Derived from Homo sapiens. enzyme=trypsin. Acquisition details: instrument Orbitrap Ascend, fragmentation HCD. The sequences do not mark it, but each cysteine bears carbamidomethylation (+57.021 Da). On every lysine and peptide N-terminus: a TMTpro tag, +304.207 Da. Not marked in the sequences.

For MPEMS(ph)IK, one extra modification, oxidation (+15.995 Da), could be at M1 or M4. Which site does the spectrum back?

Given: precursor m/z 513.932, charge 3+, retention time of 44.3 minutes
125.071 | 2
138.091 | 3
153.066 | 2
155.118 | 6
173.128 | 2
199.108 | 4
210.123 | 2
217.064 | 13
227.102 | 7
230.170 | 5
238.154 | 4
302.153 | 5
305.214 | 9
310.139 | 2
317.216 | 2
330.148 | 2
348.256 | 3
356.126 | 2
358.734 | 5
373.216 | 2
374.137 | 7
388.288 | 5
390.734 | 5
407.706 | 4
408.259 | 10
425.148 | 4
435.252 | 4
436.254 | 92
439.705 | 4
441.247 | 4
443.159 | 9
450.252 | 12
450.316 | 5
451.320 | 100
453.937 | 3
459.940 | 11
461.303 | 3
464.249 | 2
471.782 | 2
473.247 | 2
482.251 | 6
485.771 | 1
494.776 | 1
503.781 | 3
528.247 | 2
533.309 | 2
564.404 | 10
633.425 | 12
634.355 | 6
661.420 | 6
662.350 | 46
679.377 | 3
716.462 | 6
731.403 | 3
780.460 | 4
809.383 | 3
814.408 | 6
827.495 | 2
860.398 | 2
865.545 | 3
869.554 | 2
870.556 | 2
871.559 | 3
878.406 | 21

The signal assigned to b1+ at 436.254, b2+ at 533.309 and b3+ at 662.350 is compatible with M4 and not with M1. Answer: M4 (MPEM(ox)S(ph)IK).

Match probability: 99%
Fragment ions: 451.320 y1+ | 436.254 b1+ | 662.350 b3+ | 878.406 b5-H3PO4+ | 633.425 y3-H3PO4+ | 564.404 y2+ | 408.259 a1+ | 305.214 whole tag | 374.137 PEM(ox) internal | 227.102 PE internal | 634.355 a3+ | 390.734 y4-H3PO4++ | 780.460 y4-H3PO4+ | 199.108 PE-CO internal | 503.781 y6-H3PO4++ | 731.403 y3+ | 809.383 b4+ | 533.309 b2+ | 317.216 y3-H3PO4++ | 356.126 PEM(ox)-H2O internal